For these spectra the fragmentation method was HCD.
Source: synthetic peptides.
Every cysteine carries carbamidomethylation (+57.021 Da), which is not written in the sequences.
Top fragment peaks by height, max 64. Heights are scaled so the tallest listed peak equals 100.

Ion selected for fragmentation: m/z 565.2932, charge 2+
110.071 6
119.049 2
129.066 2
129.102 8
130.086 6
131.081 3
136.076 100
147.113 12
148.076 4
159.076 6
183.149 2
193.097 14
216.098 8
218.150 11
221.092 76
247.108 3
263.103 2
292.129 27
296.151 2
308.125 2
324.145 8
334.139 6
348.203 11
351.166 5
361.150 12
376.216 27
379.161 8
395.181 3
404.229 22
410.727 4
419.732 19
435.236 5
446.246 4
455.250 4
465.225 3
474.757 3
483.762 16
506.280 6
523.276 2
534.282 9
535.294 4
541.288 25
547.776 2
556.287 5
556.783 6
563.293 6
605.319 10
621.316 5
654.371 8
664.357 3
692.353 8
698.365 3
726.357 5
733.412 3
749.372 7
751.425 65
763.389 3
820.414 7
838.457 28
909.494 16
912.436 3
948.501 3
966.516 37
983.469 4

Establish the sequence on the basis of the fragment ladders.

Precursor m/z = 565.2932, charge = 2+, neutral mass = 1128.572 Da.

Take water plus a proton (19.018) as the start and read the y series from the C-terminus:
y1 147.113: +128.095 = K
y2 218.150: +71.037 = A
y3 404.229: +186.079 = W
y4 541.288: +137.059 = H
y5 654.371: +113.083 = L/I
y6 751.425: +97.054 = P
y7 838.457: +87.032 = S
y8 909.494: +71.037 = A
y9 966.516: +57.022 = G
Subtract the last y ion from the whole peptide (MH+): 163.06 = Y

The b ladder begins at 1.007 (a proton) and is read from the N-terminus:
b2 221.092: +220.085 = a gap consistent with G + Y
b3 292.129: +71.037 = A
b4 379.161: +87.032 = S
b? 726.357: +347.196 = a stretch that the mass alone does not identify
b? 912.436: +186.079 = W
b? 983.469: +71.033 = A
MH+ minus water minus the last b ion: 128.10 = K

The matching peptide is YGASPLHWAK; 1128.572 Da is its calculated mass. The steps do not tell L from I, so the letters chosen there are not shown by the ladders.

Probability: 99%
Assigned peaks: H immonium 110.071, int. GA 129.066, y1-H2O 129.102, y1-NH3 130.086, int. AS-CO 131.081, Y immonium 136.076, y1 147.113, int. AS 159.076, a2 193.097, int. GAS 216.098, y2 218.150, b2 221.092, b3 292.129, int. HW-CO 296.151, int. HW 324.145, int. PLH 348.203, a4 351.166, b4-H2O 361.150, y6++ 376.216, b4 379.161, int. HWA 395.181, y3 404.229, y7-H2O++ 410.727, y7++ 419.732, int. SPLH 435.236, y8-H2O++ 446.246, y8++ 455.250, y9-H2O++ 474.757, y9++ 483.762, y4-H2O 523.276, int. PLHW 534.282, y4 541.288, precursor-H2O++ 556.287, precursor-NH3++ 556.783, int. PLHWA 605.319, y5 654.371, a7 698.365, b7 726.357, y6 751.425, y7 838.457, y8 909.494, b8 912.436, y9-H2O 948.501, y9 966.516, b9 983.469